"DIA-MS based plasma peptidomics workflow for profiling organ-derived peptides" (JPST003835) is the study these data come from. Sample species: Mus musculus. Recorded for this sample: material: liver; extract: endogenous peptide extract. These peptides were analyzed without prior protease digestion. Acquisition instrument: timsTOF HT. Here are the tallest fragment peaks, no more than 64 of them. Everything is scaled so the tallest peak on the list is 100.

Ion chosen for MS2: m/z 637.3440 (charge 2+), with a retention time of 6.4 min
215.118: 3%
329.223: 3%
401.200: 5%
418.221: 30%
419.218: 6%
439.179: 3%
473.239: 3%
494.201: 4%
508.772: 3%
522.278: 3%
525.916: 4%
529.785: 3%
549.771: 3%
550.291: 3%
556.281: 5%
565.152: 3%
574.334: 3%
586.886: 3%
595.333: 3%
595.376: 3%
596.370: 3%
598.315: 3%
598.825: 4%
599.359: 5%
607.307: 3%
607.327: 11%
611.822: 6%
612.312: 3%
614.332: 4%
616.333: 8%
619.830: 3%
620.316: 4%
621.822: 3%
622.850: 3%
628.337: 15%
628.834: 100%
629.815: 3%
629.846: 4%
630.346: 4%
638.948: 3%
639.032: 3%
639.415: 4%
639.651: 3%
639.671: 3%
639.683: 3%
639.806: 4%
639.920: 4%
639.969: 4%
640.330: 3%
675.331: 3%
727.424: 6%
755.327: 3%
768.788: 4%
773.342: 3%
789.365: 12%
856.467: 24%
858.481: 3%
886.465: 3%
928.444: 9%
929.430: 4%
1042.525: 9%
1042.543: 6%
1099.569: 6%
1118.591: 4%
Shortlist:
1. SKLRNQEWGR (0.99)
Theoretical neutral mass: 1272.6687 Da
Precursor error: +3.7 ppm
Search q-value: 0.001
Protein: Acyl-coenzyme A synthetase ACSM5, mitochondrial (Acsm5, Q8BGA8)
Residues: 569-578
Precursor neutral mass: 1272.673 Da
Fragment annotation:
- 628.83: parent-NH3^2+
- 418.22: y3
- 856.47: b7
- 628.34: parent-H2O^2+
- 789.37: y6
- 928.44: y7-NH3
- 1099.57: b9
- 1042.54: b8
- 727.42: b6
- 401.20: y3-NH3
- 599.36: b5
- 329.22: b3
- 550.29: b9^2+
- 675.33: y5
- 215.12: y2-NH3
- 473.24: y7^2+
- 529.79: y8^2+